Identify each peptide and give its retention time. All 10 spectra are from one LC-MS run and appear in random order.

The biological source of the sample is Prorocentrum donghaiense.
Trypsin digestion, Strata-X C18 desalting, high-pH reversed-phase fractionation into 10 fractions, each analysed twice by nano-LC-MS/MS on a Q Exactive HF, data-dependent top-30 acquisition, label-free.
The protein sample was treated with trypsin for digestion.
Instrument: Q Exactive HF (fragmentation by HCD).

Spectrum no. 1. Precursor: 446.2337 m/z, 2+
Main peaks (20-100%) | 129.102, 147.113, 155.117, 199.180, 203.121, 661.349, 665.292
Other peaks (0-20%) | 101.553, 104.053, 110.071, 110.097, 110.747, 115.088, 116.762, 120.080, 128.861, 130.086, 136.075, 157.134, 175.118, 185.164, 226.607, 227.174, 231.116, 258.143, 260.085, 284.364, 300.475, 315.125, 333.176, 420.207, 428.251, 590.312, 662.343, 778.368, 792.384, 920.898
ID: VMAGLSGEK
How sure: 0.99
Not ruled out: n/a
Annotated peaks: {"immonium M": 104.053, "y1-H2O": 129.102, "y1-NH3": 130.086, "y1": 147.113, "a2": 203.121, "b2": 231.116, "y2-H2O": 258.143, "y3": 333.176, "y4": 420.207, "y6": 590.312, "y7": 661.349, "y8": 792.384}
Eluted at 18.6 min

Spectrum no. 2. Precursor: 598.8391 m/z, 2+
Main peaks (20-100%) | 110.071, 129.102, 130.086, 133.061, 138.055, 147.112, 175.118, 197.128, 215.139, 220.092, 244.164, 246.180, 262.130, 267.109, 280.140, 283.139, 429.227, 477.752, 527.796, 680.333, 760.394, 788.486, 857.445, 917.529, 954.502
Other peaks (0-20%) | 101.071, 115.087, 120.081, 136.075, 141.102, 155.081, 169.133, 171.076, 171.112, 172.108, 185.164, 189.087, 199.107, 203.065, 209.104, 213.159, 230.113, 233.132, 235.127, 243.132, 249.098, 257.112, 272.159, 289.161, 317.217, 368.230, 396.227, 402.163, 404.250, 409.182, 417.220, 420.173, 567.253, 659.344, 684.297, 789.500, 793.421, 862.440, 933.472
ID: AAHESAILSAVK
How sure: 0.90
Not ruled out: n/a
Annotated peaks: {"immonium H": 110.071, "a2": 115.087, "y1-H2O": 129.102, "y1-NH3": 130.086, "y1": 147.112, "y2": 246.180, "b3-H2O": 262.130, "internal-SAI": 272.159, "b3": 280.140, "y3": 317.217, "y4": 404.250, "b4": 409.182, "y10++": 527.796, "b6": 567.253, "b7": 680.333, "y8": 788.486, "b8": 793.421, "b9-H2O": 862.440, "y9": 917.529, "b10-H2O": 933.472}
Eluted at 22.2 min

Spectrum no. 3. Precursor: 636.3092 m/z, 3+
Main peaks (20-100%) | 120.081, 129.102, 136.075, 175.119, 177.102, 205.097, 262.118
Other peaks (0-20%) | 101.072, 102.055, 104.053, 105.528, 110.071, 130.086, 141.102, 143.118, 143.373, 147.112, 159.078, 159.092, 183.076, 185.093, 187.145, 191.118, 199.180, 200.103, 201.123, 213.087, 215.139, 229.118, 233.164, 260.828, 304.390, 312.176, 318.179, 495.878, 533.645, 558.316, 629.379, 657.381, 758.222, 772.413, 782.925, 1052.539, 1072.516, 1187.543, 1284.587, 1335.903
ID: GFGFITPDGGGEDVFVHR
How sure: 0.99
Not ruled out: n/a
Annotated peaks: {"immonium E": 102.055, "immonium H": 110.071, "immonium F": 120.081, "y1": 175.119, "a2": 177.102, "internal-PD-CO": 185.093, "internal-IT-CO": 187.145, "b2": 205.097, "internal-PD": 213.087, "internal-IT": 215.139, "b3": 262.118, "y2": 312.176, "internal-GFI": 318.179, "y4": 558.316, "y5": 657.381, "y6": 772.413, "y10": 1072.516, "y11": 1187.543, "y12": 1284.587}
Eluted at 43.1 min

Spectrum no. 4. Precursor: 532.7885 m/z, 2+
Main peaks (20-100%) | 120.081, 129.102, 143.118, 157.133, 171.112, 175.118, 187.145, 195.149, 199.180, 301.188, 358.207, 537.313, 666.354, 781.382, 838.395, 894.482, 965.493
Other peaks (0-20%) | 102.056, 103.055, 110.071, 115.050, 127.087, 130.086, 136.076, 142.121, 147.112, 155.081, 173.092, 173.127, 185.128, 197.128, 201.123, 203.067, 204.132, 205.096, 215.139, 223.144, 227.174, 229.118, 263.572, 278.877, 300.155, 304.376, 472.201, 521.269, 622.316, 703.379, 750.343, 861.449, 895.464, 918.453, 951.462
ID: LLSETYGPGK
How sure: 0.90
Not ruled out: n/a
Annotated peaks: {"immonium E": 102.056, "y1-H2O": 129.102, "y1-NH3": 130.086, "immonium Y": 136.076, "y1": 147.112, "a2": 199.180, "y2": 204.132, "b2": 227.174, "y3": 301.188, "y4": 358.207, "y5": 521.269, "y6": 622.316, "y8": 838.395, "b9": 918.453}
Eluted at 21.4 min

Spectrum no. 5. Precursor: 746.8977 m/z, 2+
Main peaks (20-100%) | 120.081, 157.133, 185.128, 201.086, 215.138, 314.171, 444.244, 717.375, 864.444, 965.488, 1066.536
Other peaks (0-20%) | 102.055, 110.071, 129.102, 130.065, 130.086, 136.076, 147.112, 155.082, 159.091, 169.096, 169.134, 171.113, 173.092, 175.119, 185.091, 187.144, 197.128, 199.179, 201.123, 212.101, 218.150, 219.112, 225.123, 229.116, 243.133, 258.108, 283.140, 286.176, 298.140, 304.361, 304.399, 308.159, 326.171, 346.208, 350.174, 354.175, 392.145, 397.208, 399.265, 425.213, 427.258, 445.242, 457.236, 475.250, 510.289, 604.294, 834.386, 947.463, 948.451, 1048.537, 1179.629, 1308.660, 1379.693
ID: IAELTTFLEEGAAK
How sure: 0.99
Not ruled out: n/a
Annotated peaks: {"immonium E": 102.055, "immonium F": 120.081, "y1-H2O": 129.102, "y1-NH3": 130.086, "y1": 147.112, "a2": 157.133, "internal-AE-CO": 173.092, "b2": 185.128, "internal-LT-CO": 187.144, "internal-LT-H2O": 197.128, "internal-AE": 201.086, "y2-NH3": 201.123, "internal-LT": 215.138, "y2": 218.150, "internal-EL-H2O": 225.123, "internal-EL": 243.133, "internal-EGA": 258.108, "a3": 286.176, "b3": 314.171, "y4": 346.208, "b4": 427.258, "y5-H2O": 457.236, "y5": 475.250, "b5-H2O": 510.289, "y6": 604.294, "y7": 717.375, "y8": 864.444, "y9": 965.488, "y10-H2O": 1048.537, "y10": 1066.536, "y11": 1179.629, "y12": 1308.660, "y13": 1379.693}
Eluted at 44.6 min

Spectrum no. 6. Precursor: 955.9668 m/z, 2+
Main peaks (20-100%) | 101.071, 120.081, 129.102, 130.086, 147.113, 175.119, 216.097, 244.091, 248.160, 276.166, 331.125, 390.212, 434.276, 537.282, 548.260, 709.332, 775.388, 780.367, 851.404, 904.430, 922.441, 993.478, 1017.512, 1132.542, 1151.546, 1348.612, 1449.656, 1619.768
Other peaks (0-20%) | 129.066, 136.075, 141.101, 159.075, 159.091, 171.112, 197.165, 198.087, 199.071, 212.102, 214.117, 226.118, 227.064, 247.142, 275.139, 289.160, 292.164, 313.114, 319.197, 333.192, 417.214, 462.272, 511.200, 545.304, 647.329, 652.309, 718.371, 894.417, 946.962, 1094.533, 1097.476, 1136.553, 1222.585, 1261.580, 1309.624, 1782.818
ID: KYGLTSEDIEGAVMQNR
How sure: 0.99
Not ruled out: n/a
Annotated peaks: {"immonium Q": 101.071, "immonium Y": 136.075, "y1": 175.119, "b2-NH3": 275.139, "y2": 289.160, "b2": 292.164, "a4": 434.276, "b4": 462.272, "b5-H2O": 545.304, "y4": 548.260, "y5": 647.329, "y6": 718.371, "y7": 775.388, "b8": 894.417, "y8": 904.430, "precursor-H2O++": 946.962, "y9": 1017.512, "y10": 1132.542, "b10": 1136.553, "y11": 1261.580, "y12": 1348.612, "y13": 1449.656, "y15": 1619.768, "y16": 1782.818}
Eluted at 34.3 min

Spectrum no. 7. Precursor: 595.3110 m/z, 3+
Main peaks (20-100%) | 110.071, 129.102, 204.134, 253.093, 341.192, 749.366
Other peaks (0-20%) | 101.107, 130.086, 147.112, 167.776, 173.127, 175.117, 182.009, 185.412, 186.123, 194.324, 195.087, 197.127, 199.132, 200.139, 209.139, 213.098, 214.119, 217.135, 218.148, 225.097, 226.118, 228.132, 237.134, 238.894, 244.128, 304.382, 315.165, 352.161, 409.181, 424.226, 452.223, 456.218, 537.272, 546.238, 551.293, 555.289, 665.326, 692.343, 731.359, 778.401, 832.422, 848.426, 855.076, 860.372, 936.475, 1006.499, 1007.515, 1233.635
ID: AKDHVNLGTVGHVDHGK
How sure: 0.99
Not ruled out: n/a
Annotated peaks: {"immonium K": 101.107, "immonium H": 110.071, "y1-H2O": 129.102, "y1-NH3": 130.086, "y1": 147.112, "y2-H2O": 186.123, "internal-GH": 195.087, "b2": 200.139, "y2": 204.134, "internal-HV-CO": 209.139, "internal-VN": 214.119, "internal-DH-CO": 225.097, "internal-NL": 228.132, "internal-HV": 237.134, "internal-KD": 244.128, "internal-DH": 253.093, "b3": 315.165, "y3": 341.192, "internal-DHV": 352.161, "internal-GHVD": 409.181, "a4": 424.226, "b4": 452.223, "y4": 456.218, "y5-H2O": 537.272, "b5": 551.293, "y5": 555.289, "b6": 665.326, "y6": 692.343, "y7-H2O": 731.359, "y7": 749.366, "y8": 848.426, "b9": 936.475, "y10": 1006.499, "y12": 1233.635}
Eluted at 15.2 min

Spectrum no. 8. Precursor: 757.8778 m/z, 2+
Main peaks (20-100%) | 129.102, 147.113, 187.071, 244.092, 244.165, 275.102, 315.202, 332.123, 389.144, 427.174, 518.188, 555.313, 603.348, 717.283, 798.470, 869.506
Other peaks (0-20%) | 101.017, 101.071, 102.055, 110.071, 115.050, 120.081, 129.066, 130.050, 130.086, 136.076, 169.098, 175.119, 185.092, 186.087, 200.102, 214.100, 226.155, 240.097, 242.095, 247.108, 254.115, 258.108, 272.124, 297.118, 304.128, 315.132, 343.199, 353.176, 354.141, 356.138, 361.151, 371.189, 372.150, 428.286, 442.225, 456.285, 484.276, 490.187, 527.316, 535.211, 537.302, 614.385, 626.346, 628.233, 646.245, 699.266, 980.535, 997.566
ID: (-17.03)-QYGGEQAPSSVLAPK
How sure: 0.99
Not ruled out: n/a
Annotated peaks: {"immonium Q": 101.071, "immonium E": 102.055, "internal-GG": 115.050, "y1-H2O": 129.102, "y1-NH3": 130.086, "immonium Y": 136.076, "y1": 147.113, "internal-AP": 169.098, "internal-PS": 185.092, "internal-GE": 187.071, "internal-QA": 200.102, "y2-H2O": 226.155, "internal-EQ-H2O": 240.097, "internal-GGE": 244.092, "y2": 244.165, "a2": 247.108, "internal-PSS-H2O": 254.115, "internal-EQ": 258.108, "internal-PSS": 272.124, "b2": 275.102, "internal-GEQ-H2O": 297.118, "a3": 304.128, "internal-GEQ": 315.132, "y3": 315.202, "b3": 332.123, "a4": 361.151, "internal-PSSV": 371.189, "internal-GGEQ": 372.150, "b4": 389.144, "y4": 428.286, "internal-PSSVL": 484.276, "b5": 518.188, "internal-PSSVLA": 555.313, "y6": 614.385, "b6-H2O": 628.233, "b6": 646.245, "b7-H2O": 699.266, "b7": 717.283, "y8": 798.470, "y9": 869.506, "y10-NH3": 980.535, "y10": 997.566}
Eluted at 32.1 min

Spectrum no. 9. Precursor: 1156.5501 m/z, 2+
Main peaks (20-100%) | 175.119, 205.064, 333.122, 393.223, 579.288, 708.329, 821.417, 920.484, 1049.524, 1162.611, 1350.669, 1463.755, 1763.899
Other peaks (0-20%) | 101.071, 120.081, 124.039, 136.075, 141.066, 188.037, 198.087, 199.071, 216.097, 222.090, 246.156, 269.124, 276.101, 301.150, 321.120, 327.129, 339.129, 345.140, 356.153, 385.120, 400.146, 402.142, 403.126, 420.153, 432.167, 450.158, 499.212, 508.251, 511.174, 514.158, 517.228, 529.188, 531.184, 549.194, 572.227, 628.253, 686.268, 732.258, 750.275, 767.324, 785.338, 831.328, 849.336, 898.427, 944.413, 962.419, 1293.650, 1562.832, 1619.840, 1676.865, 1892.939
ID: GM(+15.99)QSESGGVIGMIEVIEADFAR
How sure: 0.99
Not ruled out: n/a
Annotated peaks: {"immonium Q": 101.071, "immonium F": 120.081, "b2-CH4SO": 141.066, "y1": 175.119, "internal-QS-H2O": 198.087, "b2": 205.064, "internal-QS": 216.097, "y2": 246.156, "b3-CH4SO": 269.124, "internal-M(+15.99)Q": 276.101, "internal-SGGV": 301.150, "internal-QSE-H2O": 327.129, "b3": 333.122, "internal-QSE": 345.140, "b4-CH4SO": 356.153, "y3": 393.223, "b4-H2O": 402.142, "b4-NH3": 403.126, "b4": 420.153, "y4": 508.251, "b5-H2O": 531.184, "b5": 549.194, "b6-CH4SO": 572.227, "y5": 579.288, "y6": 708.329, "b8-H2O": 732.258, "b8": 750.275, "b9-CH4SO": 785.338, "y7": 821.417, "b9-H2O": 831.328, "b9": 849.336, "b10-CH4SO": 898.427, "y8": 920.484, "b10-H2O": 944.413, "b10": 962.419, "y9": 1049.524, "y10": 1162.611, "y11": 1293.650, "y12": 1350.669, "y13": 1463.755, "y14": 1562.832, "y15": 1619.840, "y16": 1676.865, "y17": 1763.899, "y18": 1892.939}
Eluted at 57.2 min

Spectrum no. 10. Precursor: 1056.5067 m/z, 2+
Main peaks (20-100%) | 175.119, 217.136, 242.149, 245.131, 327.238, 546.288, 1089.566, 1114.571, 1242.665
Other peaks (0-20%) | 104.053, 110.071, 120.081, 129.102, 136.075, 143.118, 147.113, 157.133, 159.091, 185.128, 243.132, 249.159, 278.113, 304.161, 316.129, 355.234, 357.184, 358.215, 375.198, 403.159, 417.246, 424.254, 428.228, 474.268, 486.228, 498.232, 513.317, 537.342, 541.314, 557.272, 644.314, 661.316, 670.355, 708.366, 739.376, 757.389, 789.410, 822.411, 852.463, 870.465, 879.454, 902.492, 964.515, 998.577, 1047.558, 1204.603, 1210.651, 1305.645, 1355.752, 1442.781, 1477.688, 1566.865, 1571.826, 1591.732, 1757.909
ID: MLIYNGDTDPGLNSFVAER
How sure: 0.99
Not ruled out: n/a
Annotated peaks: {"immonium M": 104.053, "immonium F": 120.081, "immonium Y": 136.075, "y1": 175.119, "a2": 217.136, "b2": 245.131, "y2": 304.161, "y3-H2O": 357.184, "b3": 358.215, "y3": 375.198, "y4": 474.268, "y12-H2O++": 644.314, "y6": 708.366, "y7": 822.411, "y10": 1089.566, "y11": 1204.603, "y12": 1305.645, "y14": 1477.688, "y15": 1591.732}
Eluted at 43.7 min